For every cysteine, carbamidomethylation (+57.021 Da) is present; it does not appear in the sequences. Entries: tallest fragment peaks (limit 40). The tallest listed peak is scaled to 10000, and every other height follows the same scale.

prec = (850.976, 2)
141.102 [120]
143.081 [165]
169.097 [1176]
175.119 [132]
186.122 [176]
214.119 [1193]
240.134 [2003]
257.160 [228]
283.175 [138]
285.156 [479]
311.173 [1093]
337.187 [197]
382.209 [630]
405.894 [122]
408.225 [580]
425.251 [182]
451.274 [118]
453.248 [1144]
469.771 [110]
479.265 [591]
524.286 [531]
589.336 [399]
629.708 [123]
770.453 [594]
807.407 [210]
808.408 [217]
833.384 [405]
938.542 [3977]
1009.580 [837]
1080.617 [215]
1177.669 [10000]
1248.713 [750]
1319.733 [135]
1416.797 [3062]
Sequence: AAAAPAAPAAPAPLAGVSAR
Probability: 0.99
Mods: none
Share of listed intensity explained: 96%
Bonds covered: 11 of 19
Protein's organism: Trichoplusia ni
Residues whose order the peaks leave open: P11-A12, P13-A19
Ions assigned:
141.102: internal AP-CO
143.081: b2+
169.097: internal AP
175.119: y1+
186.122: a3+
214.119: b3+
240.134: internal AAP
257.160: a4+
285.156: b4+
311.173: internal AAAP
337.187: internal PAAP
382.209: b5+
408.225: internal PAAPA
425.251: a6+
453.248: b6+
469.771: y10++
479.265: internal PAAPAA
524.286: b7+
589.336: y13++
770.453: y8+
938.542: y10+
1009.580: y11+
1080.617: y12+
1177.669: y13+
1248.713: y14+
1319.733: y15+
1416.797: y16+

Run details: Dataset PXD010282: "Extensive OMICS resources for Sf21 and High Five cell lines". Species listed for the study: Spodoptera frugiperda and Trichoplusia ni. Digestion enzyme: trypsin. Note that fragments of known charge are reported as if singly charged.